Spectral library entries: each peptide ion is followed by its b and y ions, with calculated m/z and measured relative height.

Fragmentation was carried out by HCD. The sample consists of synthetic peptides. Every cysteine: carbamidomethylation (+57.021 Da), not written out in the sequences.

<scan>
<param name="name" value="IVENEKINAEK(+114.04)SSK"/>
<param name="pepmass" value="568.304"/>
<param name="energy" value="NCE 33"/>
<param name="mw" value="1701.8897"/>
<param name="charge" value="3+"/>
<mz>745.88 795.41 877.44 990.52 681.35 213.16 763.39 563.31 559.81 147.11 321.18 692.36 1118.62 624.33 234.14 713.38 585.29</mz>
<i>999 669 430 380 280 270 200 160 150 130 130 120 110 100 70 60 30</i>
<ion>"y12++" "y13++" "y7+" "y8+" "y11++" "b2+" "y6+" "y4+" "y9++" "y1+" "y3+" "y5+" "y9+" "y10++" "y2+" "b6+" "b5+"</ion>
</scan>

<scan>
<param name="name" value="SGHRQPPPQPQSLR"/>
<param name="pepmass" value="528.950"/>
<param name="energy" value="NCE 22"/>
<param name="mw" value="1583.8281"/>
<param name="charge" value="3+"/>
<mz>493.25 600.35 380.70 510.29 300.68 332.17 566.28 825.46 429.22</mz>
<i>999 666 333 266 200 200 200 200 67</i>
<ion>"b9++" "y5+" "b7++" "y9++" "y5++" "b6++" "b5+" "y7+" "b8++"</ion>
</scan>

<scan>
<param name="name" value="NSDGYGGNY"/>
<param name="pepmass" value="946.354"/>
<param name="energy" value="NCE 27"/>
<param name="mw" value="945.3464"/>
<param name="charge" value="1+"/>
<mz>374.13 537.19 410.17 202.08 573.23 630.25 651.24 296.12 765.28 594.22 317.11 745.28 353.15 832.31 182.08</mz>
<i>999 679 410 390 380 350 330 310 290 280 220 170 140 110 40</i>
<ion>"b4+" "b5+" "y4+" "b2+" "y5+" "y6+" "b7+" "y2+" "b8+" "b6+" "b3+" "y7+" "y3+" "y8+" "y1+"</ion>
</scan>

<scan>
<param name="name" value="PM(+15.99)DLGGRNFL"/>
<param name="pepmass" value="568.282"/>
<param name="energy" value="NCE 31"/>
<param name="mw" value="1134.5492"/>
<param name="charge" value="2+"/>
<mz>891.47 663.36 776.44 245.10 1038.50 360.12 606.34 132.10 502.73 429.20 473.21 519.76 279.17</mz>
<i>999 749 539 340 330 300 110 80 80 60 60 40 30</i>
<ion>"y8+" "y6+" "y7+" "b2+" "y9+" "b3+" "y5+" "y1+" "b9++" "b8++" "b4+" "y9++" "y2+"</ion>
</scan>

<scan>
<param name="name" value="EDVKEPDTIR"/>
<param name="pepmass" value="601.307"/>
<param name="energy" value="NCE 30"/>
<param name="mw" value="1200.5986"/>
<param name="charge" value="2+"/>
<mz>730.37 479.27 858.47 245.08 429.74 389.25 175.12 536.79 344.15 472.24 813.36 504.28 1027.49 288.20 914.41</mz>
<i>999 579 490 420 370 320 200 160 110 60 40 30 20 10 10</i>
<ion>"y6+" "y8++" "y7+" "b2+" "y7++" "y3+" "y1+" "y9++" "b3+" "b4+" "b7+" "y4+" "b9+" "y2+" "b8+"</ion>
</scan>

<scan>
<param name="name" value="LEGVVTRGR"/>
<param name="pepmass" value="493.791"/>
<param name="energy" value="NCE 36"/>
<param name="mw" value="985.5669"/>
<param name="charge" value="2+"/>
<mz>372.73 243.13 300.16 588.36 437.25 744.45 175.12 873.49 489.29 232.14 294.68 399.22 812.46 245.15 344.22 755.44 388.24 687.43</mz>
<i>999 360 350 350 330 300 130 130 100 90 60 60 40 20 20 20 10 10</i>
<ion>"y7++" "b2+" "b3+" "y5+" "y8++" "y7+" "y1+" "y8+" "y4+" "y2+" "y5++" "b4+" "b8+" "y4++" "y6++" "b7+" "y3+" "y6+"</ion>
</scan>